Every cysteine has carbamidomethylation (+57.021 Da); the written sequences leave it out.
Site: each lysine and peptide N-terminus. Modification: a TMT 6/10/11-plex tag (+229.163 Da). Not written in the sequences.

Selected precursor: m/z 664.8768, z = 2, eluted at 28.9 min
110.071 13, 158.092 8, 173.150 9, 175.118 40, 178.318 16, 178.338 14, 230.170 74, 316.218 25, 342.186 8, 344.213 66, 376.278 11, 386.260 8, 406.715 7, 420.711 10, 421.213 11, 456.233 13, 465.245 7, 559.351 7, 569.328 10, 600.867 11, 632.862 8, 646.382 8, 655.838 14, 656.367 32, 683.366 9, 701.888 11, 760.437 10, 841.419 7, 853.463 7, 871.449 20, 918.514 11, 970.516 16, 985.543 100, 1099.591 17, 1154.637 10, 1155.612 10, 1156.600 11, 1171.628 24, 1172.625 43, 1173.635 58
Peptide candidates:
#1 NPQNSTVLAR | 99%
Modifications: only the fixed ones
Monoisotopic mass: 1327.7411 Da
Share of listed intensity explained: 55%
Backbone bonds with an ion: 7 of 9
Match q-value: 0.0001
Species: Homo sapiens
Stretches of unproven order: P2-Q3, L8-A9
Labelled peaks: 175.12 is y1+, 559.35 is y5+, 646.38 is y6+, 760.44 is y7+, 985.54 is y9+, 344.21 is b1+, 569.33 is b3+, 683.37 is b4+, 871.45 is b6+, 970.52 is b7+, 1154.64 is b9+, 158.09 is y1-NH3+, 316.22 is a1+, 656.37 is precursor-NH3++, 230.17 is cleaved tag

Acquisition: Sampled organism(s): Homo sapiens. Sample details: material: cultured cells. Protease used: trypsin. Data were collected with HCD fragmentation on Orbitrap Fusion Lumos.